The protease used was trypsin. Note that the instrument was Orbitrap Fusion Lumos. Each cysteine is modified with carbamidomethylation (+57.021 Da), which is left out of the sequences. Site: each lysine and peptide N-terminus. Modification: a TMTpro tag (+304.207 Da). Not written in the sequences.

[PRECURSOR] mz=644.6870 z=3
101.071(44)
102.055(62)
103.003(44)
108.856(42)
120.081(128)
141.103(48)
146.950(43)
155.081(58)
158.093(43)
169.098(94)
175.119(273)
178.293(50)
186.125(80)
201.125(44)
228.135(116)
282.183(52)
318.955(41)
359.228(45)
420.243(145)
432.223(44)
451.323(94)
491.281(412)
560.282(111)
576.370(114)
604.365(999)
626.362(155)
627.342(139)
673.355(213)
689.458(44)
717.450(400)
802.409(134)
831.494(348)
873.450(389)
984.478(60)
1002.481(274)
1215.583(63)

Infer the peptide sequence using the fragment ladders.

Converting the precursor at m/z 644.6870 (3+) to neutral mass gives 1931.039 Da.

y ions, from the C-terminus, starting at water plus a proton (19.018):
y1 175.119: +156.101 = R
y3 432.223: +257.104 = possibly A + W, or E + Q
y4 560.282: +128.059 = Q
y6 802.409: +242.127 = possibly E + L/I
y7 873.450: +71.041 = A
y8 1002.481: +129.031 = E
Delta (MH+ - last y): 929.57 = an unassigned stretch

Reading the b ions from the N-terminus, with a proton (1.007) as the start:
b1 420.243: +419.236 = D with the terminal +304.21
b2 491.281: +71.038 = A
b3 604.365: +113.084 = L/I
b4 717.450: +113.085 = L/I
b5 831.494: +114.044 = N

Across the two ladders, b 831.494 to the complement of y 1002.481: 99.08 = V

So far the sequence reads DALLNVEA<242.127>Q<257.104>R, with masses in place of the unread parts. Read L as L or I.

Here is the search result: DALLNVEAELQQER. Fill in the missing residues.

242.127 Da is EL, whose residues add up to 242.127.
257.104 Da is QE, whose residues add up to 257.101.
Peptide mass: 1931.028 Da (calculated).

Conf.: 99%
Fragment assignments:
  604.365 b3
  491.281 b2
  717.450 b4
  873.450 y7
  831.494 b5
  1002.481 y8
  175.119 y1
  420.243 b1
  802.409 y6
  228.135 int(LN)
  576.370 a3
  560.282 y4
  102.055 Imm-E
  984.478 y8-18
  432.223 y3
  689.458 a4
  101.071 Imm-Q
  158.093 y1-17